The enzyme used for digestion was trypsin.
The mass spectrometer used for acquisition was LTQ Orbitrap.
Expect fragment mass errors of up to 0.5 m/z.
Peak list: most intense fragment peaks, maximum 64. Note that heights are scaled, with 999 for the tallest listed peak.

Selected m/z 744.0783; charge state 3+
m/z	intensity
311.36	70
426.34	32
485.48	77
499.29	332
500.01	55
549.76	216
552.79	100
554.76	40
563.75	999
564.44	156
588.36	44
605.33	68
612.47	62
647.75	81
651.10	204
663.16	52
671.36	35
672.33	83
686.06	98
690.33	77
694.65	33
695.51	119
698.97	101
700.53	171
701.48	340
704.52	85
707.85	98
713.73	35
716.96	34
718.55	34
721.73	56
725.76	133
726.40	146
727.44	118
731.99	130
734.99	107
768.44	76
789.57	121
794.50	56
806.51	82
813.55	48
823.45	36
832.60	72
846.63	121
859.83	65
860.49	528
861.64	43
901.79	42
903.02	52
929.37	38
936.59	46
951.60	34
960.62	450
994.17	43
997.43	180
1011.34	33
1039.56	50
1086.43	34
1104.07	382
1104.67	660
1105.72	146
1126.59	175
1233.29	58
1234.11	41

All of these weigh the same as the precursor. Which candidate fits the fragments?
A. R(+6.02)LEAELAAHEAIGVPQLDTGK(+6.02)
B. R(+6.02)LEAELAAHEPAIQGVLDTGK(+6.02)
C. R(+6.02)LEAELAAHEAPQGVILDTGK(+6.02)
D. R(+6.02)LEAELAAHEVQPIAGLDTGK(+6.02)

B, peptide R(+6.02)LEAELAAHEPAIQGVLDTGK(+6.02). b and y ions matched to peaks: 21 for A, 28 for B, 23 for C and 22 for D.

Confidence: 0.99
What each peak is:
mz,ion
311.36,y3 +TGK(+6.02)
426.34,y4 +D
695.51,y7 +GVL
823.45,y8 +Q
936.59,y9 +I
1104.67,y11 +PA
552.79,y11(2+)
686.06,y13(2+) +HE
813.55,y16(2+) +LAA
605.33,b5
718.55,b6 +L
789.57,b7 +A
860.49,b8 +A
997.43,b9 +H
499.29,b9(2+)
1126.59,b10 +E
563.75,b10(2+)
612.47,b11(2+) +P
647.75,b12(2+) +A
704.52,b13(2+) +I
768.44,b14(2+) +Q
846.63,b16(2+) +GV
903.02,b17(2+) +L
960.62,b18(2+) +D
1011.34,b19(2+) +T
1039.56,b20(2+) +G
806.51,y8-17
588.36,b5-17
700.53,b6-18
701.48,b6-17
861.64,b8 isotope
1105.72,y11 isotope